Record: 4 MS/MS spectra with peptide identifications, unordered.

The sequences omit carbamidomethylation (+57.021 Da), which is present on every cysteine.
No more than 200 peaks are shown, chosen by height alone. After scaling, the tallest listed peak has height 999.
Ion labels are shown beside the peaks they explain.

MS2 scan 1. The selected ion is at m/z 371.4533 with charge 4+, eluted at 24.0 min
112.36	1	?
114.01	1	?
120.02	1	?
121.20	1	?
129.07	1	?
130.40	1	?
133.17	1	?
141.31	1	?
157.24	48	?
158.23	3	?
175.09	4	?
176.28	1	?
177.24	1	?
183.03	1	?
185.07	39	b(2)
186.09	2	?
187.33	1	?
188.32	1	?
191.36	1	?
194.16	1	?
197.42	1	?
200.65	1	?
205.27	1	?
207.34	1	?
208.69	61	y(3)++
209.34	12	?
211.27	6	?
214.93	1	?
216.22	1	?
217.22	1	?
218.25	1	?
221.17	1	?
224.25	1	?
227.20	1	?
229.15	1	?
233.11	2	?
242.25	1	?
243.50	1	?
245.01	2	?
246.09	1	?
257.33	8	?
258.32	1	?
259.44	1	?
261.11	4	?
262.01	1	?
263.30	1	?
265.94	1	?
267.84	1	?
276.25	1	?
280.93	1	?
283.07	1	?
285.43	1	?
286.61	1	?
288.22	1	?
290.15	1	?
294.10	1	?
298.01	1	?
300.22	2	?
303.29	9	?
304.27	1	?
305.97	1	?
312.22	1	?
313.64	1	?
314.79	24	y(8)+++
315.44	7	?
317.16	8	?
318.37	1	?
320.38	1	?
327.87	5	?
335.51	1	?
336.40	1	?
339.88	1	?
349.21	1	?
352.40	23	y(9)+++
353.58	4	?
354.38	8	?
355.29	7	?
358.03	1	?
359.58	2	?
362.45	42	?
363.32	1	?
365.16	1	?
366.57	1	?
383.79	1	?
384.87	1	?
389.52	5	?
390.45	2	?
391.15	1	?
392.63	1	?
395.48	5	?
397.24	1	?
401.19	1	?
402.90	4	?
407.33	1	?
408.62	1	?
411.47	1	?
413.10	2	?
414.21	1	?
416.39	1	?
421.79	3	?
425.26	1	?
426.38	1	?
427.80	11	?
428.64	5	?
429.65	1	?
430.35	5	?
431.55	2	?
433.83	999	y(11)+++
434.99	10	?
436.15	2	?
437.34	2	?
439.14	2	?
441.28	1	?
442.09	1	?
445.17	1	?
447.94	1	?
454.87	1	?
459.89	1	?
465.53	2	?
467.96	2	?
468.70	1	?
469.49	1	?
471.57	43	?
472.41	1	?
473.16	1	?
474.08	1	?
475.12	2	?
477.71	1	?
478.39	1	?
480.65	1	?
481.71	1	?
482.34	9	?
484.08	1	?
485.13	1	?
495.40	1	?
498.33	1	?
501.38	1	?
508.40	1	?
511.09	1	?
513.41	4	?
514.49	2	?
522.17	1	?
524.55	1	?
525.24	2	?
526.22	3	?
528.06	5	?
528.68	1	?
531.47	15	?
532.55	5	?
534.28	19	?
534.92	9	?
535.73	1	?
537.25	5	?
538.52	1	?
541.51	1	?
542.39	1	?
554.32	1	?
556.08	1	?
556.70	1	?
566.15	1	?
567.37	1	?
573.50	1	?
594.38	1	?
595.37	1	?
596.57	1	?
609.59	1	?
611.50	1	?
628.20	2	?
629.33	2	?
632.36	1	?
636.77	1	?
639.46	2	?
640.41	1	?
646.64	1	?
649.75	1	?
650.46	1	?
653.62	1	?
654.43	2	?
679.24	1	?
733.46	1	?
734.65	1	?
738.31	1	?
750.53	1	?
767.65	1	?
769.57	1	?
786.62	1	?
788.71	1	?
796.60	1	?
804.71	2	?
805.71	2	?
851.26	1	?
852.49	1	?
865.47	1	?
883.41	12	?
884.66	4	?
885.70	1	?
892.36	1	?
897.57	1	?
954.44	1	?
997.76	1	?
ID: AIDEIHATTDIKR
Match confidence: fairly confident
Other possibilities: none found
Modified residues: none
Theoretical neutral mass: 1481.7838 Da
Explained intensity: 71%

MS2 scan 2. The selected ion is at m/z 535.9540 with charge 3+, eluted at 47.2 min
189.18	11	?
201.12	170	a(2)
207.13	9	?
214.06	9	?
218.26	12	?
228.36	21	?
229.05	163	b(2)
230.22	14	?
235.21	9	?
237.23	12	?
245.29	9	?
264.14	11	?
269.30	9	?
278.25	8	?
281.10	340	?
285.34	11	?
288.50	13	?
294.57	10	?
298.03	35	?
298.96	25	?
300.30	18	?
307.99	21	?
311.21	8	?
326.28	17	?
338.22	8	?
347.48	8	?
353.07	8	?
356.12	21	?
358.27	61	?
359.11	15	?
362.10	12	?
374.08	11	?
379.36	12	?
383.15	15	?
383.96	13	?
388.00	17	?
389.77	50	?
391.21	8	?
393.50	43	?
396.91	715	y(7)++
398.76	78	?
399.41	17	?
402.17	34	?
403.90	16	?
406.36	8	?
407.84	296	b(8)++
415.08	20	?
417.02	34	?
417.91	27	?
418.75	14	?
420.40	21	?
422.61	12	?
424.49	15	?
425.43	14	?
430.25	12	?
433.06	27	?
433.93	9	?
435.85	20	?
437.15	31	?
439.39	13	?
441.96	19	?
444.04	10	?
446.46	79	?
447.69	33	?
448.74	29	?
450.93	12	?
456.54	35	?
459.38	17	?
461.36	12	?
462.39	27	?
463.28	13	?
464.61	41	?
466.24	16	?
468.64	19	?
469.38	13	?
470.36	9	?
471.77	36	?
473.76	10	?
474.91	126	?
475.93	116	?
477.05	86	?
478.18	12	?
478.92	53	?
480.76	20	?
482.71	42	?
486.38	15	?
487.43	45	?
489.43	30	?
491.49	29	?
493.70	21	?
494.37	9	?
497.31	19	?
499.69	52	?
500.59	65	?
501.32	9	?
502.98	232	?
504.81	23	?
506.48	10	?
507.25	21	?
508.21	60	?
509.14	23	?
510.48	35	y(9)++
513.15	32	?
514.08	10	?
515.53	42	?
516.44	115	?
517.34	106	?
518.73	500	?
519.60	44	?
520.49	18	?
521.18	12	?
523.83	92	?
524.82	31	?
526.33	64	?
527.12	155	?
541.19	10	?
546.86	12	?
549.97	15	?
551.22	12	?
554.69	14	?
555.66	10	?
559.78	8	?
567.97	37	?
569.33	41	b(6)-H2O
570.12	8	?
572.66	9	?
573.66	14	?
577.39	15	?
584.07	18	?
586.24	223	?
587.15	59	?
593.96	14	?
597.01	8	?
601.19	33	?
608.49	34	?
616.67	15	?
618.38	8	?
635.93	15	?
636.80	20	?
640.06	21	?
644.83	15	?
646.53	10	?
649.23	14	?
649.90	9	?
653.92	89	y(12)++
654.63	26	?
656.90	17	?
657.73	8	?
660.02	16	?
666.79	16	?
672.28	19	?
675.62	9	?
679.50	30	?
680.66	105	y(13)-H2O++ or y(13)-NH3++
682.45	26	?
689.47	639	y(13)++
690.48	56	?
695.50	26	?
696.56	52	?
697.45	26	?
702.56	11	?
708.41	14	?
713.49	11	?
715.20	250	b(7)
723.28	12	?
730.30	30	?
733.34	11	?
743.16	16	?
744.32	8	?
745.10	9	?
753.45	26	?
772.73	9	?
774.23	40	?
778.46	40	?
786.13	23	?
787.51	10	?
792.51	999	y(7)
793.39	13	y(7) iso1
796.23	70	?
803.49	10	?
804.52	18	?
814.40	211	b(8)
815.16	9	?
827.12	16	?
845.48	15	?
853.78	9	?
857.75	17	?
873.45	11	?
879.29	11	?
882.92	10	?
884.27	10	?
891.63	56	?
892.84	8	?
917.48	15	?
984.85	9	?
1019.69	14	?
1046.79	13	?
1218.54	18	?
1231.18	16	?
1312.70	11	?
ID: DIASTVQVPSNSLFK
Match confidence: confident
Other possibilities: none found
Modified residues: none
Theoretical neutral mass: 1604.8410 Da
Explained intensity: 39%

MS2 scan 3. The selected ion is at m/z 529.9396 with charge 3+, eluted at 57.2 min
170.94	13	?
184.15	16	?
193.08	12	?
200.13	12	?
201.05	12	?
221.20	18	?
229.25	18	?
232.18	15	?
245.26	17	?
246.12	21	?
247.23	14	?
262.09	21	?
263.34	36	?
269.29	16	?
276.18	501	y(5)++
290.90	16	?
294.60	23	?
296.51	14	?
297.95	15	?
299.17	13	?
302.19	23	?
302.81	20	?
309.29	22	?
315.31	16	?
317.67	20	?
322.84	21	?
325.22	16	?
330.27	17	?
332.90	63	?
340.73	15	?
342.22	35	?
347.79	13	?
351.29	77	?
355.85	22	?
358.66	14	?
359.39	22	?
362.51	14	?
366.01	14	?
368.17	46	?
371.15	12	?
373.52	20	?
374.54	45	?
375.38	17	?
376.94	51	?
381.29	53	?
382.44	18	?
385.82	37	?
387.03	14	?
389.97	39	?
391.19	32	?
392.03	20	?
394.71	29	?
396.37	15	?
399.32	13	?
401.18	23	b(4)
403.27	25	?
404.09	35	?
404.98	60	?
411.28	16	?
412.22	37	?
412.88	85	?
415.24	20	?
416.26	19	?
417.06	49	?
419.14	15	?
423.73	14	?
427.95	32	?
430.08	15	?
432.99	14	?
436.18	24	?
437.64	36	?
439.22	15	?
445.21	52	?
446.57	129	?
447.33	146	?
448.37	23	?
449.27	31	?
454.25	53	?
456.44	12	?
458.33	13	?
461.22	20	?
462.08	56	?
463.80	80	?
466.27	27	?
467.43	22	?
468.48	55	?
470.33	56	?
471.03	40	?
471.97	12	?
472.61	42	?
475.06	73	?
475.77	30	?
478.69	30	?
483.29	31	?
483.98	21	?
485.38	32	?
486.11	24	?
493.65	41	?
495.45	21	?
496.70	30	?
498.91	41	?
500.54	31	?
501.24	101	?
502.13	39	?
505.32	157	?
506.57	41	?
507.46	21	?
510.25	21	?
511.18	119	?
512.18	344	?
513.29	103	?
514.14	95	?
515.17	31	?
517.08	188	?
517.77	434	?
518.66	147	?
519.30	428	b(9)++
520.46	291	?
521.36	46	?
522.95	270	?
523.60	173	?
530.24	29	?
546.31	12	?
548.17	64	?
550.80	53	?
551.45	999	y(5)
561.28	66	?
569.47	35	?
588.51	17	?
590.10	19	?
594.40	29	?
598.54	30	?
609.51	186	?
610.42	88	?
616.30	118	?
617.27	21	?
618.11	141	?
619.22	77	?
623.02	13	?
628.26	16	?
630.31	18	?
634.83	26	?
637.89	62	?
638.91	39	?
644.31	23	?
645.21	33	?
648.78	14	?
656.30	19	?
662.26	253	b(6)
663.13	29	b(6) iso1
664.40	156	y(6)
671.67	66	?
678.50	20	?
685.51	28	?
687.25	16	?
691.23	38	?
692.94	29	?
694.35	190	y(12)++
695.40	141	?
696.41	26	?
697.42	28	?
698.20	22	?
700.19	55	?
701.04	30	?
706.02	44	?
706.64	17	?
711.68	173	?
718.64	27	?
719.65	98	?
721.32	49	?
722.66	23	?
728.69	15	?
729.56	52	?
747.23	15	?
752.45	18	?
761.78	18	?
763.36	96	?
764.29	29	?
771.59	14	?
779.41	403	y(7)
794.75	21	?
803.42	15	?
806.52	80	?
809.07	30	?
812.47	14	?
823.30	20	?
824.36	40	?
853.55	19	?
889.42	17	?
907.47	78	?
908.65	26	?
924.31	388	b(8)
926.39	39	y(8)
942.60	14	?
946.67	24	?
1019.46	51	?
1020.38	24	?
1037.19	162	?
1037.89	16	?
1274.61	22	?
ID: ISSIFNFDIPGSYK
Match confidence: confident
Other possibilities: none found
Modified residues: none
Theoretical neutral mass: 1586.7981 Da
Explained intensity: 28%

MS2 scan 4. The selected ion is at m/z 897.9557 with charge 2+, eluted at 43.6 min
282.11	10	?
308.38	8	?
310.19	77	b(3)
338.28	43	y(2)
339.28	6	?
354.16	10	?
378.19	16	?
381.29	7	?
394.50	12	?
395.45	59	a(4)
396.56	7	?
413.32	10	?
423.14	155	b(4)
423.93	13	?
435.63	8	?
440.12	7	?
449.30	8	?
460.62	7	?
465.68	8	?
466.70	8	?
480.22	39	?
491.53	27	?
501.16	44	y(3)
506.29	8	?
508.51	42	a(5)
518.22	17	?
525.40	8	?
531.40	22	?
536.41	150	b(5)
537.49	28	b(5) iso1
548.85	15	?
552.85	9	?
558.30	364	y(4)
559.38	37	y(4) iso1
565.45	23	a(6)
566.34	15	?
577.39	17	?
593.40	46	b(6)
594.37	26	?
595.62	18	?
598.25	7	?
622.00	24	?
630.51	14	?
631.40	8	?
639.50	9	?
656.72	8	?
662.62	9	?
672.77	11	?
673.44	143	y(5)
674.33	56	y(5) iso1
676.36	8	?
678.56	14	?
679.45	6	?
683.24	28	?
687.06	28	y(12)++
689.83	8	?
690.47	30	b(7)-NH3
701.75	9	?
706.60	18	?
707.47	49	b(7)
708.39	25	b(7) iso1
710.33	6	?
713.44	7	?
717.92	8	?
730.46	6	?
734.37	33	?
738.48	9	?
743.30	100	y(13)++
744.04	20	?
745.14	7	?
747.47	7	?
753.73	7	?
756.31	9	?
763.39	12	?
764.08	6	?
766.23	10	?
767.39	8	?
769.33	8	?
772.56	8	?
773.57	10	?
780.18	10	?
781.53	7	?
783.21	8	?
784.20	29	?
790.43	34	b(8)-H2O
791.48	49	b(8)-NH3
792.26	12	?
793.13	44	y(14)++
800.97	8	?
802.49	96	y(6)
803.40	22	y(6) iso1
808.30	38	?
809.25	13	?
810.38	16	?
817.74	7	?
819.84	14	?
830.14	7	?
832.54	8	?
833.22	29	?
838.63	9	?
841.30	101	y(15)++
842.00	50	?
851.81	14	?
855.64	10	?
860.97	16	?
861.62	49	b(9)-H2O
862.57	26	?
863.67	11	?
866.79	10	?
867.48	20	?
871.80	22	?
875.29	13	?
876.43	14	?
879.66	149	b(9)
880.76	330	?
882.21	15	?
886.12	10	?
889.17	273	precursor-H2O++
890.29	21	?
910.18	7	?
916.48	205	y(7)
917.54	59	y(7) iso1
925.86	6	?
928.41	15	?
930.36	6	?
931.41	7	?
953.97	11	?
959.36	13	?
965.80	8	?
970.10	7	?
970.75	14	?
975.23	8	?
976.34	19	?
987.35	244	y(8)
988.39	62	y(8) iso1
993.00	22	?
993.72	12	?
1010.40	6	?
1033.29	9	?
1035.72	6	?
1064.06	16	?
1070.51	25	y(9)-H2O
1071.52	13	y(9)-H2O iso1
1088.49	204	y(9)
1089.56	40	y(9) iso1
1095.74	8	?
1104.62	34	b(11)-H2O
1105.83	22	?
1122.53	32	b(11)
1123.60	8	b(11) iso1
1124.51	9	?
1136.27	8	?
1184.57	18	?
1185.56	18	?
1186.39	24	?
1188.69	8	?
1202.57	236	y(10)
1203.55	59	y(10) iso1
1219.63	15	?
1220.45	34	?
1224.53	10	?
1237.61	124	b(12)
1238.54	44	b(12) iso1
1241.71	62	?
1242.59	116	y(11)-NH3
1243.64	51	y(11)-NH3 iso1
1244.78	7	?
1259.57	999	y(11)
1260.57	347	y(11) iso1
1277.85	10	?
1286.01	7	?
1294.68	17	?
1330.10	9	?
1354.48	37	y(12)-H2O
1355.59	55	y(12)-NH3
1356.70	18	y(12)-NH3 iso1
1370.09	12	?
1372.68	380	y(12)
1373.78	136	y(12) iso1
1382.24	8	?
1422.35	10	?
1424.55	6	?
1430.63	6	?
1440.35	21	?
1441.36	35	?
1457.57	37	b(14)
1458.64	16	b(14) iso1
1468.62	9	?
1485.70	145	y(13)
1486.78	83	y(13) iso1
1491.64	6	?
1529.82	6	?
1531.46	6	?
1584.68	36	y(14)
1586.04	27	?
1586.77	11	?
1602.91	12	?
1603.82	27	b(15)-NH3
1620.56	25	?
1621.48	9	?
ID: LPVLLGNTANEDGYYR
Match confidence: confident
Other possibilities: none found
Modified residues: none
Theoretical neutral mass: 1793.8948 Da
Explained intensity: 74%

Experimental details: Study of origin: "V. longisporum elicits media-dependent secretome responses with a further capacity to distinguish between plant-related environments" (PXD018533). Organism: Verticillium longisporum. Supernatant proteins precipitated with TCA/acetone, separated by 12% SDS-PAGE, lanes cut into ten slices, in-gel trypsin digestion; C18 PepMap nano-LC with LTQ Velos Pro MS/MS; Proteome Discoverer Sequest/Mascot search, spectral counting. The sample: strain: Vl43; material: culture supernatant (exoproteome); medium: simulated xylem medium; time: 4 days in test medium after 4 days pre-culture. The peptides come from proteins digested with trypsin. Peptides were fragmented with CID and the spectra were recorded on LTQ Orbitrap Velos. The fragment scans are low resolution (about ±0.5 m/z).